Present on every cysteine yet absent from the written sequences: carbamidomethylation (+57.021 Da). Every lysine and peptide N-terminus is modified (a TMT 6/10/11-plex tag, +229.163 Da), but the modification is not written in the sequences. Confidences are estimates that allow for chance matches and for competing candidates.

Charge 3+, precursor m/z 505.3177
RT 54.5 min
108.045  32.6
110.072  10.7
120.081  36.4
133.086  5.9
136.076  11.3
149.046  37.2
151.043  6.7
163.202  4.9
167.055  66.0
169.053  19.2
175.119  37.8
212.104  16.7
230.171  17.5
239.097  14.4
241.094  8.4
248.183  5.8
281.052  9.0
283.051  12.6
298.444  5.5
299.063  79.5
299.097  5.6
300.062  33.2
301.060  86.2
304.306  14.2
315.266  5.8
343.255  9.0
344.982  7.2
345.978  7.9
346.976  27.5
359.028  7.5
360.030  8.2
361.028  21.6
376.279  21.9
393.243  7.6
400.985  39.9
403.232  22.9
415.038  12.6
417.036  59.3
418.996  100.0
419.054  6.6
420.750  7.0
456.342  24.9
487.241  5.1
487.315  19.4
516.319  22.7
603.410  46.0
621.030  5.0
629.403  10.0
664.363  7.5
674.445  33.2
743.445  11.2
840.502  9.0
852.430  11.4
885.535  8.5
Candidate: LLFAPNLLLDR (prob. 99%)
PTMs: only the fixed ones; Molecular formula: C69[13C]4H121N16[15N]O17; Calculated monoisotopic mass: 1512.9231 Da; Backbone bonds with an ion: 9 of 10; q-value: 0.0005; Observed mass: 1512.931 Da; Residues the ladder does not order: L9-D10
Fragment assignments: 120.081 immonium F, 175.119 y1, 230.171 cleaved tag, 315.266 a1, 343.255 b1, 403.232 y3, 420.750 y7(2+), 456.342 b2, 516.319 y4, 603.410 b3, 629.403 y5, 674.445 b4, 743.445 y6, 840.502 y7, 885.535 b6

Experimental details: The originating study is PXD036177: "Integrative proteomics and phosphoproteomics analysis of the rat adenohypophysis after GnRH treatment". Taxon: Rattus norvegicus. The sample: material: adenohypophysis; multiplexed conditions: negative control and GnRH (gonadorelin) treated. Digestion enzyme: trypsin. Acquired on Q Exactive HF with HCD.